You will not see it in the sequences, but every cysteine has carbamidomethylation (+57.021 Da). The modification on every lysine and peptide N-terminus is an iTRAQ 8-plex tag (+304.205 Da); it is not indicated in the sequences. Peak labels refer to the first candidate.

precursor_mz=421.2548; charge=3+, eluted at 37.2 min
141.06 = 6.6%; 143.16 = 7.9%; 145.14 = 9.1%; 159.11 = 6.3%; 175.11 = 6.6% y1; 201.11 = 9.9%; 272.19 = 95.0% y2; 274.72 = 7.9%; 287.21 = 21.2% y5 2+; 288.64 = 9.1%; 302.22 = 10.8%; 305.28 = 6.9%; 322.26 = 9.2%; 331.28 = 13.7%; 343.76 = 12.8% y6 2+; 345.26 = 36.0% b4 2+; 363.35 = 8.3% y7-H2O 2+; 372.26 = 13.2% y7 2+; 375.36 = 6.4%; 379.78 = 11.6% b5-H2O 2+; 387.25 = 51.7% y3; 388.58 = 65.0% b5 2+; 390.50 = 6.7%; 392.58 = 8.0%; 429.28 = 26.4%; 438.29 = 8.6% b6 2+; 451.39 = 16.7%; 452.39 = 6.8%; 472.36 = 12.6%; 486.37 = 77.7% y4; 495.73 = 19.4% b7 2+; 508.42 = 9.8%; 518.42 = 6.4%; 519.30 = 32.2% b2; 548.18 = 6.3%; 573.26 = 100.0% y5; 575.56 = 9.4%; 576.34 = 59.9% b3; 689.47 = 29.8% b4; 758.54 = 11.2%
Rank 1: TIGISVDPR
Confidence in the match: 90%
Modifications: only the fixed ones; Calculated mass: 1260.7345 Da; Precursor error: +6.4 ppm; Bonds covered: 7 of 8; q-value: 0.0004; Residues the ladder does not order: T1-I2

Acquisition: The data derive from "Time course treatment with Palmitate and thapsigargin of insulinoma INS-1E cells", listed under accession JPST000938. The sample material stems from Rattus rattus. Rat INS-1E insulinoma cells were treated with palmitate or thapsigargin over a time course (0, 4, 16, 24 h) in biological duplicate, each set labelled with iTRAQ 8-plex. The study maps the beta-cell proteome response to lipotoxicity and ER stress. Sample details: material: INS-1E insulinoma cells; strain: INS-1E. Peptides were produced with trypsin as the protease. The instrument was LTQ Orbitrap Velos, and the fragmentation method was CID. Fragment m/z values are accurate only to about 0.5.